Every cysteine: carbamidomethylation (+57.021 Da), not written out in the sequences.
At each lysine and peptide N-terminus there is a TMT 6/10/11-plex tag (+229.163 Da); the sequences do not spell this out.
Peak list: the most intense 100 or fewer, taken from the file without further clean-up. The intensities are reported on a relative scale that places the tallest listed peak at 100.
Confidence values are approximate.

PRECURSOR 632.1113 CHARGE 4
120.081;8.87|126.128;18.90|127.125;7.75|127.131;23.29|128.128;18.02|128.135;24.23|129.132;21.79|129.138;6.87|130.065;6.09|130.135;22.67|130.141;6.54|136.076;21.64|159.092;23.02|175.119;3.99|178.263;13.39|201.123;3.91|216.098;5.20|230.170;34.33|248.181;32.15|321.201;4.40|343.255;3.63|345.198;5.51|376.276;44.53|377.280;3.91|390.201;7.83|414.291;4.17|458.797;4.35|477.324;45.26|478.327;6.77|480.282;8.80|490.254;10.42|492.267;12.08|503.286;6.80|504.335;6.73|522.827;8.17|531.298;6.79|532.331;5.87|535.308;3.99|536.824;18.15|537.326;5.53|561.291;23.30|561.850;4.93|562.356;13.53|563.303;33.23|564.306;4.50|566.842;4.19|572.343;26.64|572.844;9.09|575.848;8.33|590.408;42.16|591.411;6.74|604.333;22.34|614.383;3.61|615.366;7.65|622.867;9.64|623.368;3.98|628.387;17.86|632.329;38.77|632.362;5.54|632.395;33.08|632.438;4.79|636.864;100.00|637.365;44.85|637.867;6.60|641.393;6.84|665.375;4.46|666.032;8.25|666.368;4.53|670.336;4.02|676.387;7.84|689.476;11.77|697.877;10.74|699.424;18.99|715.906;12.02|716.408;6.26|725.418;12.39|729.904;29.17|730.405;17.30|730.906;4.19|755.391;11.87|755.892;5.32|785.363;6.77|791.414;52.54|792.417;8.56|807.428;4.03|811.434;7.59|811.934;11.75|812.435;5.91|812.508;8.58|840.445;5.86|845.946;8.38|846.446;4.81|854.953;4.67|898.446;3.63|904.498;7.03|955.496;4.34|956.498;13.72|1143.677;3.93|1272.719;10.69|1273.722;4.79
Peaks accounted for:
126.128	tag reporter
127.125	tag reporter
127.131	tag reporter
128.128	tag reporter
128.135	tag reporter
129.132	tag reporter
129.138	tag reporter
130.135	tag reporter
130.141	tag reporter
136.076	Y immonium
159.092	W immonium
230.170	whole tag
376.276	y(1)
377.280	y(1) isotope
477.324	y(2)
478.327	y(2) isotope
480.282	b(4)^2+
536.824	b(5)^2+
537.326	b(5)^2+ isotope
572.343	b(6)^2+
572.844	b(6)^2+ isotope
590.408	y(3)
591.411	y(3) isotope
636.864	b(7)^2+
637.365	b(7)^2+ isotope
637.867	b(7)^2+ 2nd isotope
689.476	y(4)
729.904	b(8)^2+
730.405	b(8)^2+ isotope
730.906	b(8)^2+ 2nd isotope
811.434	b(9)^2+
811.934	b(9)^2+ isotope
812.435	b(9)^2+ 2nd isotope
845.946	b(10)-18^2+
846.446	b(10)-18^2+ isotope
854.953	b(10)^2+
1143.677	b(6)
1272.719	b(7)
1273.722	b(7) isotope
Top hit: KEENLAEWYSQVITK
Estimated confidence: 0.99
Elemental formula: C107[13C]12H188N23[15N]3O33
Calculated monoisotopic mass: 2524.4146 Da
Matched intensity: 53%
Precursor neutral mass: 2524.416 Da

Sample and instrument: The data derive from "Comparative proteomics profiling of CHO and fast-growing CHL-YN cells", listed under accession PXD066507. The sample was taken from Cricetulus griseus. The sample: tmt channels: CHO-K1-IgG cells, CHL-YN-IgG cells, lung tissue (triplicates); fraction: 12. The proteins had been digested by trypsin. Fragmentation: HCD; instrument: Orbitrap Fusion Lumos.